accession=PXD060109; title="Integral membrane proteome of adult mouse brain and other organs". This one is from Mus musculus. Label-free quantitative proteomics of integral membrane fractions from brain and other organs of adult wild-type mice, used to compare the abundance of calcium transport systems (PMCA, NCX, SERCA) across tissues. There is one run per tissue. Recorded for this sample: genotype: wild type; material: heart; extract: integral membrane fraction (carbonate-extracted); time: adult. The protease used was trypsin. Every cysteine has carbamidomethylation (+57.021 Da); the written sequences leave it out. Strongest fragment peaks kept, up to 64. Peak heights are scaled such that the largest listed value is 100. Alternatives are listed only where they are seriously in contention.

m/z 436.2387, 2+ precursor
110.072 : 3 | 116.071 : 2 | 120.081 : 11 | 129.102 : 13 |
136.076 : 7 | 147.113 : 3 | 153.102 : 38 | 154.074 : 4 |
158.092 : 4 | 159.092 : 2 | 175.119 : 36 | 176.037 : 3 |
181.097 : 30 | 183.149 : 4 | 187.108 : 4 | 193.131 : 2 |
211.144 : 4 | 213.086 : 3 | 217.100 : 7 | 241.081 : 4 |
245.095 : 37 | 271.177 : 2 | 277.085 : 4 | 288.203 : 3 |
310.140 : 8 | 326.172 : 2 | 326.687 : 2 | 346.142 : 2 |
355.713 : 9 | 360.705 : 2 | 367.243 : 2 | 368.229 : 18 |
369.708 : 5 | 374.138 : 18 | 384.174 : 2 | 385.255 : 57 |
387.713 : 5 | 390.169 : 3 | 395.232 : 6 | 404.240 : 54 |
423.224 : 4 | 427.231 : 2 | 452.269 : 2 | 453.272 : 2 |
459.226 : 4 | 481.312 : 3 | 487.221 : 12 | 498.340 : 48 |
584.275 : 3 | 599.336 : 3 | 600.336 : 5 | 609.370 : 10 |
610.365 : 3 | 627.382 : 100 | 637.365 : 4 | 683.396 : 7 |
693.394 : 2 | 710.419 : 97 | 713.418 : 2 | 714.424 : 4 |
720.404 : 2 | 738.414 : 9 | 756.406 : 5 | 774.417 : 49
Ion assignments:
  158.092 y1-NH3
  175.119 y1
  181.097 b2-CH4SO
  183.149 int LP-CO
  211.144 int LP
  217.100 a2
  245.095 b2
  271.177 y2-NH3
  277.085 int M(+15.99)E
  288.203 y2
  310.140 b3-CH4SO
  346.142 a3
  355.713 y6-CH4SO^2
  367.243 y3-H2O
  368.229 y3-NH3
  374.138 b3
  385.255 y3
  387.713 y6^2
  390.169 int M(+15.99)EL
  404.240 precursor-CH4SO^2
  423.224 b4-CH4SO
  427.231 precursor-H2O^2
  453.272 int ELPI
  459.226 a4
  481.312 y4-NH3
  487.221 b4
  498.340 y4
  584.275 b5
  609.370 y5-H2O
  627.382 y5
  710.419 y6-CH4SO
  756.406 y6-H2O
  774.417 y6
Plausible peptides:
1. PM(+15.99)ELPIR (confidence 99%)
Monoisotopic mass: 870.4633 Da
Error: -0.5 ppm
Cleavages seen: 6 of 6
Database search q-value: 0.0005
Cleavage: one end was not made by the enzyme
Order not shown by the fragments: none